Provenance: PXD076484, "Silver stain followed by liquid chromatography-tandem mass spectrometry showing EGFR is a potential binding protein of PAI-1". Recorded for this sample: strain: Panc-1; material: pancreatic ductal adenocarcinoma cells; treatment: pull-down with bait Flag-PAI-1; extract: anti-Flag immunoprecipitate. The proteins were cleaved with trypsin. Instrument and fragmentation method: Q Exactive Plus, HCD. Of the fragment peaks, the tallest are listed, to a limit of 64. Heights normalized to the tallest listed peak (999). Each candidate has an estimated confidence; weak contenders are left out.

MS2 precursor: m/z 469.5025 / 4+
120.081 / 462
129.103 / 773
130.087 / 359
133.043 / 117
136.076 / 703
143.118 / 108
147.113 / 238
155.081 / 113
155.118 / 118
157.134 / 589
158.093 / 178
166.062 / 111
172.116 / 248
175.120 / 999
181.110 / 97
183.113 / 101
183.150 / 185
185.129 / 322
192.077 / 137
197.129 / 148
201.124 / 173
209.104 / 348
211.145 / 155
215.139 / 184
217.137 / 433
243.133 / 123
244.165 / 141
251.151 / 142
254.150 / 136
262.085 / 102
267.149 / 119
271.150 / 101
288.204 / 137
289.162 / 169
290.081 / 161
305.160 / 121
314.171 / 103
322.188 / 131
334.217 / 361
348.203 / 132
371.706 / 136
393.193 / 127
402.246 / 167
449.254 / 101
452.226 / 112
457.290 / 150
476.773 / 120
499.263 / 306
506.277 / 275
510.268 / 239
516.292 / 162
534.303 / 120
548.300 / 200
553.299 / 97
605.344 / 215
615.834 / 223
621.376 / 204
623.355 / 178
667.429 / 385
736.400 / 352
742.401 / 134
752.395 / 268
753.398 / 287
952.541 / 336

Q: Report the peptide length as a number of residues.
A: Number of residues: 15.

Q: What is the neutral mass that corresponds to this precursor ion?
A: 1873.981 Da, from (m/z − 1.00728) × 4.

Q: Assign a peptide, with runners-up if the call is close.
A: RNLDIERPTYTNLNR (0.99)

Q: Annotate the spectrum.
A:
y1+ 175.120
y2+ 289.162
y3+ 402.246
y4+ 516.292
b2+ 271.150
b4+ 499.263
b7++ 449.254
b9++ 548.300
y1-NH3+ 158.093
immonium Y 136.076

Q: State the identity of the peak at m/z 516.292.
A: The ion y4+ accounts for m/z 516.292: the last 4 residues (NLNR), charge 1+.